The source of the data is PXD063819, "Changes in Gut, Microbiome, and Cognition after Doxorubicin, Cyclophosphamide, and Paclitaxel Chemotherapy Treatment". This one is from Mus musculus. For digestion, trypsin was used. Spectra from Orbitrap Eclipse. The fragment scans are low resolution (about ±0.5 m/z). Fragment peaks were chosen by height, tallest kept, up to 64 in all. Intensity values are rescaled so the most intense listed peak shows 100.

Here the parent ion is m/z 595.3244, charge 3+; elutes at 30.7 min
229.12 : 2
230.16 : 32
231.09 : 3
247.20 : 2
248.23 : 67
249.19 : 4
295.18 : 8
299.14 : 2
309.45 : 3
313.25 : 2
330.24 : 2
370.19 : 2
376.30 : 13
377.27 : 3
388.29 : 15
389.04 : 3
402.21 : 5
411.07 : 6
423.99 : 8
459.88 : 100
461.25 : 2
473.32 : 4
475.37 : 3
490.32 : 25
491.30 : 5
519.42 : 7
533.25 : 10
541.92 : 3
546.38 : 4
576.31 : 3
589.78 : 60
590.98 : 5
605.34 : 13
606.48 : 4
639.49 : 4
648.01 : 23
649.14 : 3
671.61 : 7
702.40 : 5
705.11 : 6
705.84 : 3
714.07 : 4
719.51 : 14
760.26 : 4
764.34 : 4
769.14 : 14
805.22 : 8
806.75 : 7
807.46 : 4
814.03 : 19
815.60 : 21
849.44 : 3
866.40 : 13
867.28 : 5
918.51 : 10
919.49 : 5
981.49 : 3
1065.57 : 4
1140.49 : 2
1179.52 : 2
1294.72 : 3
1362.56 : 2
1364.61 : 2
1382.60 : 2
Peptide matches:
  [+229.1629]-MEDSLLEIM[+15.9949]TK[+229.1629] (prob. 0.70)
Observed mass: 1782.951 Da
Identified fragments:
229.12 : 2 n/a
230.16 : 32 n/a
231.09 : 3 n/a
247.20 : 2 n/a
248.23 : 67 n/a
249.19 : 4 n/a
295.18 : 8 n/a
299.14 : 2 n/a
309.45 : 3 n/a
313.25 : 2 n/a
330.24 : 2 n/a
370.19 : 2 n/a
376.30 : 13 y1
377.27 : 3 y1 isotope
388.29 : 15 n/a
389.04 : 3 n/a
402.21 : 5 n/a
411.07 : 6 n/a
423.99 : 8 n/a
459.88 : 100 b6^2+
461.25 : 2 n/a
473.32 : 4 n/a
475.37 : 3 n/a
490.32 : 25 b2 or y6^2+
491.30 : 5 n/a
519.42 : 7 n/a
533.25 : 10 n/a
541.92 : 3 n/a
546.38 : 4 n/a
576.31 : 3 n/a
589.78 : 60 n/a
590.98 : 5 n/a
605.34 : 13 b3
606.48 : 4 b3 isotope
639.49 : 4 n/a
648.01 : 23 y9^2+
649.14 : 3 n/a
671.61 : 7 n/a
702.40 : 5 n/a
705.11 : 6 b10^2+
705.84 : 3 n/a
714.07 : 4 n/a
719.51 : 14 y4-H2O
760.26 : 4 n/a
764.34 : 4 n/a
769.14 : 14 n/a
805.22 : 8 n/a
806.75 : 7 n/a
807.46 : 4 n/a
814.03 : 19 n/a
815.60 : 21 n/a
849.44 : 3 y5-NH3
866.40 : 13 y5
867.28 : 5 y5 isotope
918.51 : 10 b6
919.49 : 5 b6 isotope
981.49 : 3 n/a
1065.57 : 4 n/a
1140.49 : 2 n/a
1179.52 : 2 n/a
1294.72 : 3 y9
1362.56 : 2 n/a
1364.61 : 2 n/a
1382.60 : 2 n/a